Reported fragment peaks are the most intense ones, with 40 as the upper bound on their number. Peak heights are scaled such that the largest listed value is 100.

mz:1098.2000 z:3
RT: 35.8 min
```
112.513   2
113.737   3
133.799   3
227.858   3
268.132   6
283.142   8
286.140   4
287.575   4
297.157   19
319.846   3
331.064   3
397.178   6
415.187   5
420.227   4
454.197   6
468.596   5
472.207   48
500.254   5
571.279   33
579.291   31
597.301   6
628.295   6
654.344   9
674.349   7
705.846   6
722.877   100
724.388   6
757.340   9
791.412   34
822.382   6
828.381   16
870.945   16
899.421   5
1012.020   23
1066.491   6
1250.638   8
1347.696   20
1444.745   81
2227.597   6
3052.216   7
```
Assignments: 268.13: b3-H2O | 283.14: PGQ internal | 286.14: b3 | 297.16: QPA internal | 397.18: b4-H2O | 415.19: b4 | 420.23: QPPP internal | 454.20: b5-H2O | 472.21: b5 | 500.25: y4 | 571.28: b6 | 579.29: PGQPAQ internal | 597.30: y5 | 628.30: b7 | 654.34: PPPQPH internal | 674.35: y12²⁺ | 722.88: y13²⁺ | 757.34: b8 | 791.41: y7 | 828.38: b9 | 870.95: y16²⁺ | 899.42: b10 | 1012.02: y19²⁺ | 1066.49: b12-H2O | 1250.64: y11 | 1347.70: y12 | 1444.75: y13
Proposed sequence: (ac)-AATEGVGEAAQGGEPGQPAQPPPQPHPPPPQQQ (prob. 0.99)
Mods: acetylation on the N-terminus | Elemental formula: C142H214N42O49 | Explained intensity: 90% | Cleavages seen: 16 of 32 | Protein: Protein farnesyltransferase/geranylgeranyltransferase type-1 subunit alpha (FNTA, P49354) | Position in protein: 2-34 | Species: Homo sapiens | Observed mass: 3291.578 Da | Stretches of unproven order: A1-T3, Q11-E14, P15-Q17, P18-Q20, P23-H26, P30-Q33

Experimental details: The sample was prepared from Homo sapiens. Acquired with HCD fragmentation.